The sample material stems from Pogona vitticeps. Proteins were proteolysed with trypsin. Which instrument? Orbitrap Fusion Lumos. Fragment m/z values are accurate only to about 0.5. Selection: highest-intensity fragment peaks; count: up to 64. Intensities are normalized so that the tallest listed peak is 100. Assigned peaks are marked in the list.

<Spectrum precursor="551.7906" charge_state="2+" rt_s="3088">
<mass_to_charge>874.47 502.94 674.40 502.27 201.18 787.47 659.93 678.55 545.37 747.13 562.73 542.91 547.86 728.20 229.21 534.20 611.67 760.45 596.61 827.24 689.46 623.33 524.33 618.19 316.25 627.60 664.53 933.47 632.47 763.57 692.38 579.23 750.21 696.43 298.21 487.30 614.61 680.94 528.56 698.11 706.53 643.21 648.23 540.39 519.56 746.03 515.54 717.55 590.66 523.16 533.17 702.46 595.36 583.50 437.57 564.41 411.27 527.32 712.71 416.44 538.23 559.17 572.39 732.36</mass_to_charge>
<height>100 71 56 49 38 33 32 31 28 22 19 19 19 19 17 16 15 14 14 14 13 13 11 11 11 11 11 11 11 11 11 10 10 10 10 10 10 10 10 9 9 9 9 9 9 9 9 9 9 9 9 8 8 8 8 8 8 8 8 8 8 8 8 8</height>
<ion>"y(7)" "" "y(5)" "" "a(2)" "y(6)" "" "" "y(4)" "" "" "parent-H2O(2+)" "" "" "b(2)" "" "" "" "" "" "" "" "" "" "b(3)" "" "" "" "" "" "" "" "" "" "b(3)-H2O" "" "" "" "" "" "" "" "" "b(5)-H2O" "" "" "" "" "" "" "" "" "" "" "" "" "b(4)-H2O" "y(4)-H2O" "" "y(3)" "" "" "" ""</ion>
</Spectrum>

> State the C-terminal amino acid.
Arginine (R)

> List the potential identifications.
1) DLSLEEIQR, firm

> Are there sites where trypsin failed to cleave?
There are none.